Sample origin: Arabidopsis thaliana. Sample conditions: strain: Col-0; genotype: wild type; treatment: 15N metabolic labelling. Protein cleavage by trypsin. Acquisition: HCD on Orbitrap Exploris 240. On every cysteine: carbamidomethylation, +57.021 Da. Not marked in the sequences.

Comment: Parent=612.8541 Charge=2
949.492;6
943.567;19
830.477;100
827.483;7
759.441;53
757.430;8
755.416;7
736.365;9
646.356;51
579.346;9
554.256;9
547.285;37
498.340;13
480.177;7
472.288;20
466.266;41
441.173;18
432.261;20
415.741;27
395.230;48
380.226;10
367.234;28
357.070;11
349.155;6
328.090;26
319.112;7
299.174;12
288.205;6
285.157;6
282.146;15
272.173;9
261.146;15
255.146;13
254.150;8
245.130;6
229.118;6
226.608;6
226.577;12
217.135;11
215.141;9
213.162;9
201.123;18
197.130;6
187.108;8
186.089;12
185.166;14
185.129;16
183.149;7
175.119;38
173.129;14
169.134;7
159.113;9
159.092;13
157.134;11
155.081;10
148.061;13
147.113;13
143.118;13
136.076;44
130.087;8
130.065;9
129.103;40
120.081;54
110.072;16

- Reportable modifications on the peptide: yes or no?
  Yes. Modification list: cyclisation to pyroglutamate on the N-terminus.

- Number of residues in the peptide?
  The peptide has 11 residues.

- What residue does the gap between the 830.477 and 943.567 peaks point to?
  The match is leucine or isoleucine (L/I): gap 113.090, residue mass 113.084.

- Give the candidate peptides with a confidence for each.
  (-17.03)-QAVIALVDKER 0.99

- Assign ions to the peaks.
  155.081 [a2] | 157.134 [IA-CO internal] | 175.119 [y1] | 185.129 [IA internal] | 185.166 [VI-CO internal] | 213.162 [VI internal] | 254.150 [a3] | 282.146 [b3] | 367.234 [a4] | 380.226 [y6++] | 395.230 [b4] | 415.741 [y7++] | 432.261 [y3] | 466.266 [b5] | 472.288 [y8++] | 547.285 [y4] | 579.346 [b6] | 646.356 [y5] | 759.441 [y6] | 830.477 [y7] | 943.567 [y8]

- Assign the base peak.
  At m/z 830.477 the ion is y7, which denotes the last 7 residues (ALVDKER), charge 1+.